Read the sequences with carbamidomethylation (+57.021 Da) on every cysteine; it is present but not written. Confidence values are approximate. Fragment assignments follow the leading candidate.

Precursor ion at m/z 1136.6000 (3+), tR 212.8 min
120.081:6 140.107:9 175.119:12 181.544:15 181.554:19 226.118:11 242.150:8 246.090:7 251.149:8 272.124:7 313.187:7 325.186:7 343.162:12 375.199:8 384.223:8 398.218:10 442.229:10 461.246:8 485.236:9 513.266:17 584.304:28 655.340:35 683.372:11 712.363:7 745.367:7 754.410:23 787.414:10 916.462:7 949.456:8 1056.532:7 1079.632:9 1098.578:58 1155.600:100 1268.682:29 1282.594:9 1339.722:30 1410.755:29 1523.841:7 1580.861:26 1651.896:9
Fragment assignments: y1 = 175.119; y3 = 375.199; y9 = 1098.578; y10 = 1155.600; y11 = 1268.682; y12 = 1339.722; y13 = 1410.755; y14 = 1523.841; y15 = 1580.861; y16 = 1651.896; b3 = 272.124; b4 = 343.162; b5 = 442.229; b6 = 513.266; b7 = 584.304; b8 = 655.340; b9 = 754.410; internal GPA = 226.118; internal AVA = 242.150; internal AVAA = 313.187
Potential peptides:
- AAEAVAAAVGTGATTAAVMAAAGIAAIGPAK(prop)ELEAER (uncertain, 40%)
- something unlisted (uncertain, 60%)
Neutral mass: 3406.778 Da

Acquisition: The study covers Escherichia coli and Homo sapiens. Digestion: trypsin. These are HCD spectra acquired on Orbitrap Eclipse.